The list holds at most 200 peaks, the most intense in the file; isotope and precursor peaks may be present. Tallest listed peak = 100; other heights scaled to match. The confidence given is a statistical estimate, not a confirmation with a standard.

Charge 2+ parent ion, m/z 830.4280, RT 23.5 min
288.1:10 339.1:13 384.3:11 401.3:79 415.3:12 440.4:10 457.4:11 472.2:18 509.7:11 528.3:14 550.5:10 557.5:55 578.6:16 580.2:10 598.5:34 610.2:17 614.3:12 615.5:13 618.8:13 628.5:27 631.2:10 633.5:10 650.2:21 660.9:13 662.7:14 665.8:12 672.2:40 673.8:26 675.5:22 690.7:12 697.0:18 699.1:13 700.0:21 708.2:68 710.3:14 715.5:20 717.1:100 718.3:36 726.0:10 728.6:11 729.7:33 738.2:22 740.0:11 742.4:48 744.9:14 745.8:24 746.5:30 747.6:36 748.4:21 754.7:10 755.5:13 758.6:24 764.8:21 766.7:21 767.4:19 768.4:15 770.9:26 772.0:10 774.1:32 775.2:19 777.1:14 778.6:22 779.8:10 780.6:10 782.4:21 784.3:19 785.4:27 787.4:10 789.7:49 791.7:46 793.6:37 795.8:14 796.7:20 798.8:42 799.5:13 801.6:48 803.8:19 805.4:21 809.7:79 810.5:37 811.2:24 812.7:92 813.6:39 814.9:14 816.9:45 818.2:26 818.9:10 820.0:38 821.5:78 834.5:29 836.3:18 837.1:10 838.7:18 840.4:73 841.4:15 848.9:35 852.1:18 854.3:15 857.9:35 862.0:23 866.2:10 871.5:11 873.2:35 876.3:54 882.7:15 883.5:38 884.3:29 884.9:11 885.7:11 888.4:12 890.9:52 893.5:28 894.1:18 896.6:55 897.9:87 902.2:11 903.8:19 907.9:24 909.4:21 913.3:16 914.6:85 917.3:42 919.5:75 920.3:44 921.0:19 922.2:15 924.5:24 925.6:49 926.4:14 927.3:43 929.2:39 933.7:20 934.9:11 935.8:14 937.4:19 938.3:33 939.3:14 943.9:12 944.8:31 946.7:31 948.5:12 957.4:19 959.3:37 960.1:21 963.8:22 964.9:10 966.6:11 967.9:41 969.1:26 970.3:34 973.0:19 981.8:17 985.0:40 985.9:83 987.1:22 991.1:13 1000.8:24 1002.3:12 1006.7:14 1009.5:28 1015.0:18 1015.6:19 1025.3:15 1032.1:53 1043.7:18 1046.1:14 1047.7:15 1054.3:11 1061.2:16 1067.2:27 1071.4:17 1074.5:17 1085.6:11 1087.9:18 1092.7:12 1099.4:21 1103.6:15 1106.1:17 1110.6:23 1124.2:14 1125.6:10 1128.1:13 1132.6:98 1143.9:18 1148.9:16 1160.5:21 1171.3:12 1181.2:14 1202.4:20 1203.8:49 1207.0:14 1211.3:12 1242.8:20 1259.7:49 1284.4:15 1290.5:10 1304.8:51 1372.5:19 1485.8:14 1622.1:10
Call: NLQTAM(+15.99)AGDNAGVLLR (almost certain, 99%)
Modifications: oxidation on M6; Monoisotopic mass: 1658.8410 Da; Precursor error: +0.3 ppm; Share of listed intensity explained: 20%; Cleavages seen: 14 of 15; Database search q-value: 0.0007; Species: Mesomycoplasma hyopneumoniae
Ion assignments: y14++ 717.1, y11 1132.6, y9 914.6, y10 985.9, y3 401.3, p-H2O++ 821.5, y5 557.5, y13 1304.8, b13 1259.7, y12 1203.8, y7 742.4, y8 857.9, b7 746.5, b8-H2O 785.4, y6 628.5, b6 675.5, y10 M+1 987.1, b12 1160.5, b11 1103.6, b5 528.3, b15 1485.8, b11-H2O 1085.6, b4 457.4, y2 288.1, b4-NH3 440.4

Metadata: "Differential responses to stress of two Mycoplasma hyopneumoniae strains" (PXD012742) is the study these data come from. The study's record names Mesomycoplasma hyopneumoniae J and Mesomycoplasma hyopneumoniae 7448. Experimental condition: strain: 7448; treatment: control (no stress). The proteins were cleaved with trypsin. Instrument and fragmentation method: LTQ Orbitrap Elite, CID. Expect fragment mass errors of up to 0.5 m/z.